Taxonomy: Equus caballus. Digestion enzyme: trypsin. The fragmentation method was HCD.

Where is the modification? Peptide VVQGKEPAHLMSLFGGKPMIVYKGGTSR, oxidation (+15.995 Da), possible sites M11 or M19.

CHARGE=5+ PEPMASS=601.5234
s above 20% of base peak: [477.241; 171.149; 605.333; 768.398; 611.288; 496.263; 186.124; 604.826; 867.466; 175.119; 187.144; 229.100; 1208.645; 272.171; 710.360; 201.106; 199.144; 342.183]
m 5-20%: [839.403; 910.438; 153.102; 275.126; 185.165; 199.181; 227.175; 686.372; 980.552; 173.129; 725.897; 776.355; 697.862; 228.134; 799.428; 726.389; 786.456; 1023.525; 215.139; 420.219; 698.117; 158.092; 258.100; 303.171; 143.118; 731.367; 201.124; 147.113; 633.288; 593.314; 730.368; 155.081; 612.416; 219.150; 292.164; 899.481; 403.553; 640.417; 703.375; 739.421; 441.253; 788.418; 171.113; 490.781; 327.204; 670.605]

Result: site M11, VVQGKEPAHLM[+15.9949]SLFGGKPMIVYKGGTSR. Evidence: y11^2+ at 604.826, y14^2+ at 725.897 and y11 at 1208.645. Fits M11. Does not fit M19.

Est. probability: 98%
What each peak is:
- y1, 175.12
- y4, 420.22
- y5, 477.24
- y6, 605.33
- y6^2+, 303.17
- y7, 768.40
- y8, 867.47
- y9, 980.55
- y9^2+, 490.78
- y11, 1208.65
- y11^2+, 604.83
- y11^3+, 403.55
- y14^2+, 725.90
- y15^2+, 799.43
- y17^2+, 899.48
- y22^3+, 788.42
- b2, 199.14
- b3, 327.20
- y1-17, 158.09
- a2, 171.15
- internal SL-28, 173.13
- internal GK, 186.12
- internal PM-28, 201.11
- internal SL, 201.12
- internal VQ, 228.13
- internal PM, 229.10
- internal YK, 292.16
- internal PMI, 342.18
- internal PMIV, 441.25